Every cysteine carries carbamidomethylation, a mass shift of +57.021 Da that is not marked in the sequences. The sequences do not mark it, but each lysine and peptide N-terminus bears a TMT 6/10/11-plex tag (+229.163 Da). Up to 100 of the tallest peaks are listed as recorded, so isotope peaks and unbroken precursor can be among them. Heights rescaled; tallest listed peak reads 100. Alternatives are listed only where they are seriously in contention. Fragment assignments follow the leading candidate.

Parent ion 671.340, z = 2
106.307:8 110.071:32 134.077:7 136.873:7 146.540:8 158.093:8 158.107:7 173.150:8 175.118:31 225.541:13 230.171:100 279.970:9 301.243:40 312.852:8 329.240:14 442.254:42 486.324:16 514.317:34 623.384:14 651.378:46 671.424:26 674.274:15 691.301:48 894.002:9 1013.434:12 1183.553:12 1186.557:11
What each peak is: 110.071 = imm(H), 158.093 = y1-17, 175.118 = y1, 230.171 = whole tag, 301.243 = a1, 329.240 = b1, 486.324 = a3, 514.317 = b3, 623.384 = a4, 651.378 = b4, 674.274 = y5-17, 691.301 = y5, 1013.434 = y8
Best candidate: VGQHPCCVR - good, 95%
Modified residues: only the fixed ones | Formula: C52[13C]4H93N18[15N]O15S2 | Calculated monoisotopic mass: 1340.6645 Da | Intensity explained: 70% | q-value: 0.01 | Source protein: Membrane-associated tyrosine- and threonine-specific cdc2-inhibitory kinase (PKMYT1, Q99640) | Species: Homo sapiens

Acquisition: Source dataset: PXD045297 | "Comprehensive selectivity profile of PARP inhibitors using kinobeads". The sample is from Homo sapiens. Kinobeads competition pull-down with PARP inhibitors (olaparib, talazoparib, niraparib) in a lysate mix of human cell lines and placenta, in a 9-point dose-response with TMT quantification. The aim is to find kinase off-targets of each inhibitor. Experimental condition: material: lysate mix of HEK293, K-562, HepG2 cells and placenta; method: kinobeads pull-down, TMT labelled. Peptides were produced with trypsin as the protease.